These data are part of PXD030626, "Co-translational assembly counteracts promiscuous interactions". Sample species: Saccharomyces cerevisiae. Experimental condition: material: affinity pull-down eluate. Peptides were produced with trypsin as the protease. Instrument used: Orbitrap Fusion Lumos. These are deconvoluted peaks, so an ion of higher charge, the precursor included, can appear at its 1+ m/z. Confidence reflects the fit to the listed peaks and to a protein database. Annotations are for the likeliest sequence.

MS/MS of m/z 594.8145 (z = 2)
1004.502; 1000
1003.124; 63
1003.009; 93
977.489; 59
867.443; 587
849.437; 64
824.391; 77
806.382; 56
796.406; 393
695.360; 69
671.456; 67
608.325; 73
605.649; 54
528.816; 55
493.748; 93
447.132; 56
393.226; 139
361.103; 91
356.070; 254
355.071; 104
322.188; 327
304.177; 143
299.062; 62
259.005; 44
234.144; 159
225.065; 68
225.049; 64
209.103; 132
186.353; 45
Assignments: 234.144 -> y2 +SK; 608.325 -> y6; 695.360 -> y7 +S; 796.406 -> y8 +T; 867.443 -> y9 +A; 1004.502 -> y10 +H; 322.188 -> b3 +AIH; 393.226 -> b4 +A; 849.437 -> y9-H2O; 493.748 -> y10-H2O 2+; 304.177 -> b3-H2O; 824.391 -> b9-H2O; 209.103 -> int HA
What it could be: {"AIHATSSSSISK": "near certain, 99%"}
PTMs: none | Calculated mass: 1187.6146 Da | Mass error: -0.1 ppm | Explained intensity: 72% | Bonds covered: 6 of 11 | Protein match: Coatomer subunit beta (SEC26, P41810) | Organism: Saccharomyces cerevisiae | Observed mass: 1187.614 Da | Peptide ends: one end was not made by the enzyme